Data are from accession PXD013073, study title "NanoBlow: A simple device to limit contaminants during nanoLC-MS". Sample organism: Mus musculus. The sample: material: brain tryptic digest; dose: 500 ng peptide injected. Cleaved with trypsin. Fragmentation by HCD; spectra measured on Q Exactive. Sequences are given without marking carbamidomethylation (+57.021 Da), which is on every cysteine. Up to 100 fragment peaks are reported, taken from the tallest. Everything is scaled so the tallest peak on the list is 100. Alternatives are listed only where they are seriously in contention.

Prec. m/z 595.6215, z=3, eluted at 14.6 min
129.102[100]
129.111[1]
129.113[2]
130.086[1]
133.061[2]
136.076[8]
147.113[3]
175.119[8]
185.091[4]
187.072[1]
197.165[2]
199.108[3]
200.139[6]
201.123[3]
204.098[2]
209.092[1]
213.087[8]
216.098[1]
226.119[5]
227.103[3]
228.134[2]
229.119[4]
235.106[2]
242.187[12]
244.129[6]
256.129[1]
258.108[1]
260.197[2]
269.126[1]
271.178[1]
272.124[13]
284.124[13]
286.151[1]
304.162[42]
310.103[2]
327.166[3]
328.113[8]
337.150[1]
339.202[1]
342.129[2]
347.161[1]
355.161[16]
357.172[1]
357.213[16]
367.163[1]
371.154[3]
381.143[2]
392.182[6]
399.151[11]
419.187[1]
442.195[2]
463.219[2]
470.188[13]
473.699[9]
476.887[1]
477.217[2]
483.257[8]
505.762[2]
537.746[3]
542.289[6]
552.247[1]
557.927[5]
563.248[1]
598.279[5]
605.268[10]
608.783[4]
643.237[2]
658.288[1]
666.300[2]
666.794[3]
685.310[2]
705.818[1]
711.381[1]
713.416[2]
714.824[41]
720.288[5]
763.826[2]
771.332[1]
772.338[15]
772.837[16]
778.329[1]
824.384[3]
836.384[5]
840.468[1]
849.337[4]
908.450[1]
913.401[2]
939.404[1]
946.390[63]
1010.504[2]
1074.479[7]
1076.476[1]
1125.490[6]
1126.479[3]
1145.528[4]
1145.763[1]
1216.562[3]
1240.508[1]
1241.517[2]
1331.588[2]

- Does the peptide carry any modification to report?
  No modification to report.

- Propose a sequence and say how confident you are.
  1) IKDPDAAKPEDWDER: confident, 99%

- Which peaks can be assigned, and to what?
  - 129.113: immonium R
- 175.119: y1
- 185.091: int(DP-CO)
- 187.072: int(DA)
- 199.108: int(PE-CO)
- 200.139: int(AK)
- 209.092: int(PE-H2O)
- 213.087: int(DP)
- 227.103: int(PE)
- 242.187: b2
- 244.129: int(KD)
- 258.108: int(DAA)
- 271.178: int(AAK)
- 284.124: int(PDA)
- 286.151: y2-H2O
- 304.162: y2
- 328.113: int(DPD)
- 339.202: b3-H2O
- 342.129: int(PED)
- 355.161: int(PDAA)
- 357.213: b3
- 399.151: int(DPDA)
- 419.187: y3
- 473.699: y7^2
- 476.887: y12^3
- 477.217: y12^3 isotope
- 483.257: int(PDAAK)
- 537.746: y8^2
- 557.927: y14^3
- 605.268: y4
- 608.783: y10^2
- 643.237: int(PEDWD)
- 666.300: y11^2
- 705.818: y12-H2O^2
- 714.824: y12^2
- 720.288: y5
- 763.826: y13-NH3^2
- 772.338: y13^2
- 772.837: y13^2 isotope
- 836.384: y14^2
- 849.337: y6
- 946.390: y7
- 1074.479: y8
- 1145.528: y9
- 1216.562: y10
- 1331.588: y11